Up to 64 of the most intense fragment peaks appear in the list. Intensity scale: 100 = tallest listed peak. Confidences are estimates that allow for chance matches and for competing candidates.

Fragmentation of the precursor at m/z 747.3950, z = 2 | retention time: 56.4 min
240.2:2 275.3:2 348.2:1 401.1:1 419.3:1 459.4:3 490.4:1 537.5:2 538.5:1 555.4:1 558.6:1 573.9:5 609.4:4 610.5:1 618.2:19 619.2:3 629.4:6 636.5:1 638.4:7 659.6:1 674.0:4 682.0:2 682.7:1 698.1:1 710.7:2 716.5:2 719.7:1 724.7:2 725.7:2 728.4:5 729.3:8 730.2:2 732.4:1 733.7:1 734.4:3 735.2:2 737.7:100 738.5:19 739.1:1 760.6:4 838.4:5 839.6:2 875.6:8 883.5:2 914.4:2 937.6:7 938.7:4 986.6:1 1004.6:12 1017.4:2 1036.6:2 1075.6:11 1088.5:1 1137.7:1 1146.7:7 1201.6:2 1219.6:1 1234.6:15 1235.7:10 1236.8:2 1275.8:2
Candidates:
* FAEAAEDTTVAIKK (0.99)
Chemical formula: C66H108N16O23
Calculated mass: 1492.7773 Da
Mass error: -1.3 ppm
Backbone bonds with an ion: 8 of 13
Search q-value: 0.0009
Protein match: Mitogen-activated protein kinase SLT2/MPK1 (SLT2, Q00772)
Residues: 42-55
Species: Saccharomyces cerevisiae
Order taken from the database: T8-V10, A11-K14
Assignments:
- y4, 459.4
- y11++, 573.9
- y12-H2O++, 629.4
- y12++, 638.4
- y13++, 674.0
- b7, 734.4
- b7 isotope, 735.2
- y7, 760.6
- y8, 875.6
- y9, 1004.6
- y10, 1075.6
- y11, 1146.7
- b12-H2O, 1201.6

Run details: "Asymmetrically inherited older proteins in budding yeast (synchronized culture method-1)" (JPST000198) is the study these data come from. The sample was taken from Saccharomyces cerevisiae. Experimental condition: material: mother cells; treatment: alpha-factor synchronization; time: one cell cycle after G1 release; fraction: fraction 5. The protein sample was treated with trypsin for digestion. Spectra were acquired on LTQ Orbitrap. Fragment m/z values are accurate only to about 0.5.